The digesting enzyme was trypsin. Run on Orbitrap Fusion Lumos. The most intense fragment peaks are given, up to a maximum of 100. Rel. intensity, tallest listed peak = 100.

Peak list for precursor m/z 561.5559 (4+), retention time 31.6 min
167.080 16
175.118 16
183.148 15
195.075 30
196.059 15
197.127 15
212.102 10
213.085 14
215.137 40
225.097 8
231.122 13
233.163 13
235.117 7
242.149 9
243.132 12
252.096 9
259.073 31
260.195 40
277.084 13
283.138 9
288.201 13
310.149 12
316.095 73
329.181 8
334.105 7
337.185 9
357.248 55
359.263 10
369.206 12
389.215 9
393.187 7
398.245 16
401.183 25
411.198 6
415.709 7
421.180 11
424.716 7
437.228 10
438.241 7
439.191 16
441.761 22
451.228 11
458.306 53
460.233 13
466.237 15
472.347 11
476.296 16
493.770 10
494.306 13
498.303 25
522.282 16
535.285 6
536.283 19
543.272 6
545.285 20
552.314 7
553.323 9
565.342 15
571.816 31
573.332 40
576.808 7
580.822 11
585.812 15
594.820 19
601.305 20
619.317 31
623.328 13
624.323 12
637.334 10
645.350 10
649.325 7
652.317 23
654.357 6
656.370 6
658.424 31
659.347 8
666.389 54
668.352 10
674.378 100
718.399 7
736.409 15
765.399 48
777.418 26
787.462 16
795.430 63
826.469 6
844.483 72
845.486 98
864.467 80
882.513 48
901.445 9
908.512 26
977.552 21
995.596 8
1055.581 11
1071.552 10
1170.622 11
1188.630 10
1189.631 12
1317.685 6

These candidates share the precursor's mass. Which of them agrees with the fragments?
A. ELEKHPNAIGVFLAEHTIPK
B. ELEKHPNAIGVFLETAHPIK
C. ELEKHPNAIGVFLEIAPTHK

It's B: ELEKHPNAIGVFLETAHPIK.

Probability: 99%
Annotation: y7 = 795.430, y3 = 357.248, y6 = 666.389, a2 = 215.137, y2 = 260.195, b5-H2O = 619.317, y8 = 908.512, y7-H2O = 777.418, b10^2 = 545.285, b11^2 = 594.820, b10-H2O^2 = 536.283, internal ETAH = 439.191, y4-H2O = 476.296, b11-H2O^2 = 585.812, y5 = 565.342, y4 = 494.306, b8^2 = 460.233, internal TAH = 310.149, b2 = 243.132, b11+i = 1189.631, y9 = 1055.581, b11-H2O = 1170.622, b8-H2O^2 = 451.228, b11 = 1188.630, b12^2 = 668.352, b10-H2O = 1071.552, b8-H2O = 901.445, internal PNA = 283.138, y7-H2O^2 = 389.215, b12-H2O^2 = 659.347, b7^2 = 424.716, b7-H2O^2 = 415.709, internal PNAIGV = 552.314, b12-H2O = 1317.685
Probable co-eluting peptide: GALSHWIVIK, 2+, precursor 562.33. Ions: b3 = 242.149, b4 = 329.181, y3 = 359.263, b5 = 466.237, y4 = 472.347, b6 = 652.317, y5 = 658.424, b7 = 765.399, b8 = 864.467, y7 = 882.513, b9 = 977.552, y8 = 995.596